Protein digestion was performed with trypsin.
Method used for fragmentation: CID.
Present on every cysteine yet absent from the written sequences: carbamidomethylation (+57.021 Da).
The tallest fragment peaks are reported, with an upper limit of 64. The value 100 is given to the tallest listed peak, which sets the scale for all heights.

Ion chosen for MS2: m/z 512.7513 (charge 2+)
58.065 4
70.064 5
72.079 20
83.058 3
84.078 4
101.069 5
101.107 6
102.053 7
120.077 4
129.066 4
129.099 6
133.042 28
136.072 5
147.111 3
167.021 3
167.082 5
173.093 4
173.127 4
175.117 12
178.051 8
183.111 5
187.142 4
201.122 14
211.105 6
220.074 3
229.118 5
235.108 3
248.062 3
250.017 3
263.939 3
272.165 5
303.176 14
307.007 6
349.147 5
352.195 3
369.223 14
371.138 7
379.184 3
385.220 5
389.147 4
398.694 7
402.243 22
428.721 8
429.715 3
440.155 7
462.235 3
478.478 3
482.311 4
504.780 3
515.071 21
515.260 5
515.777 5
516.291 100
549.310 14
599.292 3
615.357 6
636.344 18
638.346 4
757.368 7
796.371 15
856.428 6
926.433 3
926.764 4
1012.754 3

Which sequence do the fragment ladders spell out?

From precursor m/z 512.7513 and charge 2+, the neutral mass comes to 1023.488 Da.

y ions in order from the C-terminus, measured from water plus a proton (19.018):
y1 175.117: +156.099 = R
y2 303.176: +128.059 = Q
y3 402.243: +99.067 = V
y4 549.310: +147.067 = F
y5 636.344: +87.034 = S
y6 796.371: +160.027 = C(+57.02)
Whole peptide (MH+) minus the last y ion: 228.12 = a gap (could be D + L/I, or E + V, in either order)

From a start of one proton (1.007), the b ions read from the N-terminal end:
b2 229.118: +228.111 = a gap (could be D + L/I, or E + V, or M + P, in either order)
b3 389.147: +160.029 = C(+57.02)

The steps fix [gap 228.111]CSFVQR, where a mass stands for residues that they leave open.

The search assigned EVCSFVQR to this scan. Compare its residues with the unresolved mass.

228.111 = EV (calculated 228.111)
Whole peptide: calculated 1023.481 Da, measured 1023.488.

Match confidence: 99%
What each peak is: 175.117 = y1, 303.176 = y2, 402.243 = y3, 549.310 = y4, 636.344 = y5, 796.371 = y6, 398.694 = y6++, 229.118 = b2, 389.147 = b3, 385.220 = y3-NH3, 211.105 = b2-H2O, 371.138 = b3-H2O, 102.053 = a1, 201.122 = a2, 462.235 = internal SFVQ, 72.079 = immonium V, 101.069 = immonium Q, 133.042 = immonium C(cam)